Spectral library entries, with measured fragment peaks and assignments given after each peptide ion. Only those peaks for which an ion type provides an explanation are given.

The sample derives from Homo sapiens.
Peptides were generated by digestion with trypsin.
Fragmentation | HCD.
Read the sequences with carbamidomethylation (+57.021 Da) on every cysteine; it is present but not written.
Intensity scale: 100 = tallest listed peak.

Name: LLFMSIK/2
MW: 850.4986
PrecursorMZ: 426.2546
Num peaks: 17
120.08 8 immonium F
129.10 3 y1-H2O
130.09 2 y1-NH3
147.11 13 y1
199.18 65 a2
227.17 17 b2
251.12 4 FM-CO internal
260.19 7 y2
261.16 2 LF internal
279.12 9 FM internal
347.23 23 y3
348.13 15 FMS-H2O internal
366.15 14 FMS internal
478.27 21 y4
479.23 3 LFMS internal
625.33 100 y5
738.42 34 y6
Assignment confidence: high